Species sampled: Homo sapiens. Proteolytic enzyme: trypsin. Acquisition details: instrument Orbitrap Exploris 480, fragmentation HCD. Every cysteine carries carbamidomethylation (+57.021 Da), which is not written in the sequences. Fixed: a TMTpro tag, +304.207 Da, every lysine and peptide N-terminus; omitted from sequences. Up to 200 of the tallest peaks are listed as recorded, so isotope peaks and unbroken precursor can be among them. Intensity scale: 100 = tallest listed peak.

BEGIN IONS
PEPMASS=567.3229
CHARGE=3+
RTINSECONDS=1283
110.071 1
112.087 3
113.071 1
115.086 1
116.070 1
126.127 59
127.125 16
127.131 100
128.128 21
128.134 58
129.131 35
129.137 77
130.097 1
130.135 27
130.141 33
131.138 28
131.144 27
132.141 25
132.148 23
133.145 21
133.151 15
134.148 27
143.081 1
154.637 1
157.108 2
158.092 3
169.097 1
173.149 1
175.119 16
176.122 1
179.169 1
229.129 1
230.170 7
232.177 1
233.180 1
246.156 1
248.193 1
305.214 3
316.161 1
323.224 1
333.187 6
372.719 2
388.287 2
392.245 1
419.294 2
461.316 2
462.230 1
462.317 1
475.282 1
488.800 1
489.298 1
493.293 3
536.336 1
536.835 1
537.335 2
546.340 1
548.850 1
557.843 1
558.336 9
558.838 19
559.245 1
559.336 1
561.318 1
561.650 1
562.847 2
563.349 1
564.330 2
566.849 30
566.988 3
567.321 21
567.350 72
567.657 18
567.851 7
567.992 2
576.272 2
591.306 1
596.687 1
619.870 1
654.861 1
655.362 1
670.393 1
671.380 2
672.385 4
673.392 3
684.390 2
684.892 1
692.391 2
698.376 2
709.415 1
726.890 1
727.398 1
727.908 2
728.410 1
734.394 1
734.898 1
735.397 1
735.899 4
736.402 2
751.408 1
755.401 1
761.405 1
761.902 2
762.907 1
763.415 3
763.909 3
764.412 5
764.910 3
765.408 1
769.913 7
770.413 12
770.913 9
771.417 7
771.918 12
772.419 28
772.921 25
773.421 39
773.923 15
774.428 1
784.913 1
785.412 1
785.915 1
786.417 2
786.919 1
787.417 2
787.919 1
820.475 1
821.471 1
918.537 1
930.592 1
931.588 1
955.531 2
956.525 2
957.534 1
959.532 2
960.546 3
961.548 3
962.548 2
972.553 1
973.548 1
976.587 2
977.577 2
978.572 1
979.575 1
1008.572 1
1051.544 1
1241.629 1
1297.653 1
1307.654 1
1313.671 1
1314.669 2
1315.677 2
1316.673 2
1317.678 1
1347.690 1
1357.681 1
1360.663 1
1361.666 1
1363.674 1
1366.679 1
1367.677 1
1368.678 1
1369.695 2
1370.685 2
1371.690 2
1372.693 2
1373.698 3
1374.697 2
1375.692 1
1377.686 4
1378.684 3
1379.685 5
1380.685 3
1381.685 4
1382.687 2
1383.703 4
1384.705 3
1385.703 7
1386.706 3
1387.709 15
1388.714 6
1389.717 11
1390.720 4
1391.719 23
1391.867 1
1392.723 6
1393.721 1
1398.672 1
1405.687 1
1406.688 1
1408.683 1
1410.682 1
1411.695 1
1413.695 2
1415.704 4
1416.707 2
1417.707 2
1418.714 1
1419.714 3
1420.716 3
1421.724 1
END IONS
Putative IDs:
* STAQKNESAR (prob. 0.90)
Modified residues: only the fixed ones; Formula: C58[13C]14H124N18[15N]4O24; Calculated monoisotopic mass: 1698.9510 Da; Cleavages seen: 9 of 9; Protein match: Myosin-11 (MYH11, P35749)
Peak identities: 112.087 -> Imm-R-NH3, 126.127 -> reporter, 127.125 -> reporter, 127.131 -> reporter, 128.128 -> reporter, 128.134 -> reporter, 129.131 -> reporter, 129.137 -> reporter, 130.135 -> reporter, 130.141 -> reporter, 131.138 -> reporter, 131.144 -> reporter, 132.141 -> reporter, 132.148 -> reporter, 133.145 -> reporter, 133.151 -> reporter, 134.148 -> reporter, 157.108 -> y1-H2O, 158.092 -> y1-NH3, 175.119 -> y1, 176.122 -> y1 iso1, 229.129 -> y2-NH3, 246.156 -> y2, 305.214 -> tag ion, 316.161 -> y3-NH3, 333.187 -> y3, 392.245 -> b1, 462.230 -> y4, 475.282 -> b2-H2O, 493.293 -> b2, 536.336 -> a3, 559.245 -> y5-NH3, 561.318 -> precursor-H2O^3, 561.650 -> precursor-NH3^3, 562.847 -> b5^2, 563.349 -> b5^2 iso1, 564.330 -> b3, 567.321 -> precursor^3, 567.657 -> precursor^3 iso1, 567.992 -> precursor^3 iso2, 576.272 -> y5, 619.870 -> b6^2, 654.861 -> y9^2, 684.390 -> b7^2, 684.892 -> b7^2 iso1, 692.391 -> b4, 727.908 -> b8^2, 728.410 -> b8^2 iso1, 1008.572 -> y6